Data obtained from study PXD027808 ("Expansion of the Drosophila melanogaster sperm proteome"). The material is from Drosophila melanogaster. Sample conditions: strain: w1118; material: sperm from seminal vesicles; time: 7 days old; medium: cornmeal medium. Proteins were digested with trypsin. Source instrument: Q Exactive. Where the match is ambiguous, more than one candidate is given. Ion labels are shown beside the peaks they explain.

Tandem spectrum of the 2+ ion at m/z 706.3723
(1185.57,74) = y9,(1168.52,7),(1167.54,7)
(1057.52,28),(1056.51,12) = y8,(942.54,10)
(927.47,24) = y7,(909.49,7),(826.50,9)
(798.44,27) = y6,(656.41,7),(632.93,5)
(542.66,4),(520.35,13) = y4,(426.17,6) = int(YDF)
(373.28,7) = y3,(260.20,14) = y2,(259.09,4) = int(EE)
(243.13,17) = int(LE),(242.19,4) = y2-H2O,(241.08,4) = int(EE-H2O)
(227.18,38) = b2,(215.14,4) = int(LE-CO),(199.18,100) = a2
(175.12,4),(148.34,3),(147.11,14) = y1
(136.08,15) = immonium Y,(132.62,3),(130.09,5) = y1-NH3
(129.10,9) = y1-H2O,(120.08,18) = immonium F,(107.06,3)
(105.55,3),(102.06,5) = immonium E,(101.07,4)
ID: LLEEEYDFILK (prob. 0.99)
Modified residues: none | Precursor error: +1.3 ppm | Cleavages seen: 8 of 10 | Residues the ladder does not order: Y6-D7